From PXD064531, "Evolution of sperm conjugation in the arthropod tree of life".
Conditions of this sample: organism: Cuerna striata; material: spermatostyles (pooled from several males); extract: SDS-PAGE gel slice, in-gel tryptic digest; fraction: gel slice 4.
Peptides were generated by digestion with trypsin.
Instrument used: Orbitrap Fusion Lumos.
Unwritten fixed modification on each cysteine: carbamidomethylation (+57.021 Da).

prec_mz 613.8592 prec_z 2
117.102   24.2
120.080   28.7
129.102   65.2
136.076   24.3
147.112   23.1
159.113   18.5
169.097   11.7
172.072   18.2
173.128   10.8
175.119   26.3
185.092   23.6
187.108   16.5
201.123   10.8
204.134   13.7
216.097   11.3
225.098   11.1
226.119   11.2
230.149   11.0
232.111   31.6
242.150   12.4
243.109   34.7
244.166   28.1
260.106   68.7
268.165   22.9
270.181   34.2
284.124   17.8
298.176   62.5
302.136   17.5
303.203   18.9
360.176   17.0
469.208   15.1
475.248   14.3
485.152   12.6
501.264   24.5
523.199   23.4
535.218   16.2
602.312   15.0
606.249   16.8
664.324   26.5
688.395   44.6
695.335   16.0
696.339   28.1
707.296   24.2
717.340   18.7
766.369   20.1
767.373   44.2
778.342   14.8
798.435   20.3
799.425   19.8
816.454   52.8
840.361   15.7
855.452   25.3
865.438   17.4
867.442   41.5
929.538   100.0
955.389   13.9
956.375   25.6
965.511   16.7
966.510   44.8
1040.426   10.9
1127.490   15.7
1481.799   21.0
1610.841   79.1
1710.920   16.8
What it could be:
1. [+42.0106]-AAIIQSQTKPK: firm
Molecular formula: C54H95N15O17
Calculated mass: 1225.7030 Da
Precursor error: +0.7 ppm
Explained intensity: 33%
Cleavages seen: 7 of 10
From protein: Protein FAM154B (g.17427, A0A1B6FNK7)
Location: 2-12
Measured neutral mass: 1225.704 Da
Fragment annotation: 147.11 (y1), 244.17 (y2), 688.40 (y6), 816.45 (y7), 929.54 (y8), 185.09 (b2), 298.18 (b3), 855.45 (b8), 129.10 (y1-18), 798.44 (y7-18), 799.43 (y7-17), 966.51 (b9-17), 270.18 (a3)
Further peaks fit a co-eluting peptide: VCVVAGYGDVGK [z=2] - 204.13 (y2), 260.11 (b2), 303.20 (y3), 475.25 (y5), 695.34 (y7), 766.37 (y8), 865.44 (y9)